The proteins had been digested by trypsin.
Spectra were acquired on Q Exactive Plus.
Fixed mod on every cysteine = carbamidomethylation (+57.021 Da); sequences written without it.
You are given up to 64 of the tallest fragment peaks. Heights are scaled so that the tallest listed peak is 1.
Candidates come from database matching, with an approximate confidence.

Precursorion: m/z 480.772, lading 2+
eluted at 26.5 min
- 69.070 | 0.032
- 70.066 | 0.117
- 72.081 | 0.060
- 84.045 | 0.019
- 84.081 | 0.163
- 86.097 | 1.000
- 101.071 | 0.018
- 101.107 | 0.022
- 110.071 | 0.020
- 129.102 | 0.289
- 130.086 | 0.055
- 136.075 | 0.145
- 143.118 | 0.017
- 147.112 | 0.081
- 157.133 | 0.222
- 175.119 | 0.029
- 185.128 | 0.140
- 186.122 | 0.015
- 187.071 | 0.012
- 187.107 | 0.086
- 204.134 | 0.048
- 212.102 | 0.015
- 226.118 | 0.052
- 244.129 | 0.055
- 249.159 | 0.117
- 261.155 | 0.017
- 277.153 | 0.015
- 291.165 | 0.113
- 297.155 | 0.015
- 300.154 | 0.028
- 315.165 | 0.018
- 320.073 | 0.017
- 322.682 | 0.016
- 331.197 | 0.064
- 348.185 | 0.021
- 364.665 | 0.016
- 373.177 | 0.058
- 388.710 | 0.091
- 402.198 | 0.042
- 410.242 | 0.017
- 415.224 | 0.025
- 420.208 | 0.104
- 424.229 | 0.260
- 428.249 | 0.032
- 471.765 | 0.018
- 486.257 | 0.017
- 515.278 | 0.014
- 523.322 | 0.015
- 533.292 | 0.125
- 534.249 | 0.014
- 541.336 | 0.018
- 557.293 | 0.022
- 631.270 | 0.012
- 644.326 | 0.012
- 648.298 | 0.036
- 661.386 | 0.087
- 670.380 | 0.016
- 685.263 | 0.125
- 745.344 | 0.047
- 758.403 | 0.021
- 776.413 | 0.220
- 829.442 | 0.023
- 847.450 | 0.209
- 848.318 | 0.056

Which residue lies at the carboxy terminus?
The residue is lysine (K).

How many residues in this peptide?
Length: 9 residues.

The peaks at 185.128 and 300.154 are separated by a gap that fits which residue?
Observed 115.026, residue mass 115.027, matched to aspartate (D).

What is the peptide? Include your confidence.
#1 IADKIESGK (secure)

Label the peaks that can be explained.
147.112 (y1); 204.134 (y2); 291.165 (y3); 420.208 (y4); 533.292 (y5); 661.386 (y6); 331.197 (y6^2); 776.413 (y7); 388.710 (y7^2); 847.450 (y8); 424.229 (y8^2); 185.128 (b2); 300.154 (b3); 428.249 (b4); 541.336 (b5); 670.380 (b6); 129.102 (y1-18); 130.086 (y1-17); 186.122 (y2-18); 187.107 (y2-17); 402.198 (y4-18); 515.278 (y5-18); 322.682 (y6-17^2); 758.403 (y7-18); 829.442 (y8-18); 415.224 (y8-18^2); 410.242 (b4-18); 523.322 (b5-18); 157.133 (a2); 471.765 (parent-18^2); 187.071 (int AD); 244.129 (int DK); 315.165 (int ADK); 486.257 (int DKIE); 84.045 (immonium E-18); 84.081 (immonium K-17); 86.097 (immonium L/I); 101.107 (immonium K)

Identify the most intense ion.
Ion: immonium L/I. m/z: 86.097. Corresponds to the immonium ion of leucine or isoleucine.

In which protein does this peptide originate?
Phosphatidylinositol-3-phosphate phosphatase MTMR1 (Mtmr1, Q9Z2C4), residues 427 to 435.